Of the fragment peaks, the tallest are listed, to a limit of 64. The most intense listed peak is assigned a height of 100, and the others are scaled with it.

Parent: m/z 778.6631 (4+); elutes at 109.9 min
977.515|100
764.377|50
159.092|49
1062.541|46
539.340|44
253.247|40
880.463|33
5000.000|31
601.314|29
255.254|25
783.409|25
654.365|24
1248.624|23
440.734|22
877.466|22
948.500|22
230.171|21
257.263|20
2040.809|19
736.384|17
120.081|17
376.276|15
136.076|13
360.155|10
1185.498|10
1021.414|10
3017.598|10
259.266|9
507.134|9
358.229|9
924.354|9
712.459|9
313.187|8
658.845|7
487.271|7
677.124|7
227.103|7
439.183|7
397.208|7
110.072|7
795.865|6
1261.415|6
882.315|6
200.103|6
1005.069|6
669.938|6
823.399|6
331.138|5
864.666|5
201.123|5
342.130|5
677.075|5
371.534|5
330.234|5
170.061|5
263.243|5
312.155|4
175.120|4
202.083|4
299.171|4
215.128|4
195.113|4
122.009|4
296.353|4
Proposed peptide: (+229.16)-QENYLANWIQALFNSLPPEDYK(+229.16)
ID confidence: 99%
Error: +3.7 ppm; Matched intensity: 66%; Backbone bonds with an ion: 14 of 21; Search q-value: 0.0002; Order taken from the database: I9-L16
Explained peaks:
977.515|100 "y6"
764.377|50 "b4"
159.092|49 "immonium W"
1062.541|46 "b7"
539.340|44 "y2"
253.247|40 "n/a"
880.463|33 "y5"
5000.000|31 "n/a"
601.314|29 "b3"
255.254|25 "n/a"
783.409|25 "y4"
654.365|24 "y3"
1248.624|23 "b8"
440.734|22 "y5++"
877.466|22 "b5"
948.500|22 "b6"
230.171|21 "cleaved tag"
257.263|20 "n/a"
2040.809|19 "n/a"
736.384|17 "a4"
120.081|17 "immonium F"
376.276|15 "y1"
136.076|13 "immonium Y"
360.155|10 "n/a"
1185.498|10 "n/a"
1021.414|10 "n/a"
3017.598|10 "n/a"
259.266|9 "n/a"
507.134|9 "n/a"
358.229|9 "b1"
924.354|9 "n/a"
712.459|9 "n/a"
313.187|8 "IQA internal"
658.845|7 "n/a"
487.271|7 "b2"
677.124|7 "n/a"
227.103|7 "PE internal"
439.183|7 "PPED internal"
397.208|7 "n/a"
110.072|7 "n/a"
795.865|6 "n/a"
1261.415|6 "n/a"
882.315|6 "n/a"
200.103|6 "QA internal"
1005.069|6 "n/a"
669.938|6 "n/a"
823.399|6 "n/a"
331.138|5 "n/a"
864.666|5 "n/a"
201.123|5 "SL internal"
342.130|5 "PED internal"
677.075|5 "n/a"
371.534|5 "n/a"
330.234|5 "a1"
170.061|5 "n/a"
263.243|5 "n/a"
312.155|4 "n/a"
175.120|4 "n/a"
202.083|4 "NS internal"
299.171|4 "LAN internal"
215.128|4 "n/a"
195.113|4 "PP internal"
122.009|4 "n/a"
296.353|4 "n/a"

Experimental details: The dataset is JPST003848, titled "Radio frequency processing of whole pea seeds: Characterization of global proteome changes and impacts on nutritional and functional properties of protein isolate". The analysed material came from Lathyrus oleraceus subsp. oleraceus. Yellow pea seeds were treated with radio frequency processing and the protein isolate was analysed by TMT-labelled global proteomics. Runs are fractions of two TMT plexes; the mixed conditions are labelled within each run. Sample details: material: seed protein isolate. The proteins had been digested by trypsin. Spectrometer: Q Exactive.